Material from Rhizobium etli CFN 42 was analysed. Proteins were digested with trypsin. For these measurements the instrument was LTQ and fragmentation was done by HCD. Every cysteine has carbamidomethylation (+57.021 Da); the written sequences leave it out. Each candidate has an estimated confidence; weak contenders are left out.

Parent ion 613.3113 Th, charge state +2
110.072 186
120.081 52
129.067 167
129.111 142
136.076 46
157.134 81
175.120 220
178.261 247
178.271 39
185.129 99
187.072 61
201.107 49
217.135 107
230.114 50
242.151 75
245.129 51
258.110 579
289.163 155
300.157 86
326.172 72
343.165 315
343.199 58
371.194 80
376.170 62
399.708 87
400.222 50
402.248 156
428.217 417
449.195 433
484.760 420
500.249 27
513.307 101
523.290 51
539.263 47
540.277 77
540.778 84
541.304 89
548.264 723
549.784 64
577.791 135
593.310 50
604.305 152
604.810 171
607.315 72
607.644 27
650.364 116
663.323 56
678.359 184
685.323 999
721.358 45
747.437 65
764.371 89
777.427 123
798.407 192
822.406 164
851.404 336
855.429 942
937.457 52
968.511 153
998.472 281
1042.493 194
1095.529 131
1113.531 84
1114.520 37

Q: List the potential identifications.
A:
1. AGELGLHVCGGR (confidence 99%)

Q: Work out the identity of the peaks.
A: 110.07 H immonium | 129.07 b2 | 175.12 y1 | 187.07 int GE | 230.11 a3 | 258.11 b3 | 289.16 y3 | 300.16 int GEL | 343.17 y6^2+ | 343.20 a4 | 371.19 b4 | 399.71 y7^2+ | 400.22 a5 | 428.22 b5 | 449.20 y4 | 484.76 y9^2+ | 513.31 a6 | 523.29 b6-H2O | 540.28 y10-H2O^2+ | 540.78 y10-H2O^2+ iso1 | 541.30 b6 | 548.26 y5 | 577.79 y11^2+ | 604.31 precursor-H2O^2+ | 604.81 precursor-H2O^2+ iso1 | 650.36 a7 | 678.36 b7 | 685.32 y6 | 777.43 b8 | 798.41 y7 | 855.43 y8 | 937.46 b9 | 968.51 y9
Apparently also in the isolation window: MPFSTSYHTR/2 at m/z 613.79, with 376.17 b3 | 663.32 y5 | 764.37 y6 | 851.40 y7 | 998.47 y8 | 1095.53 y9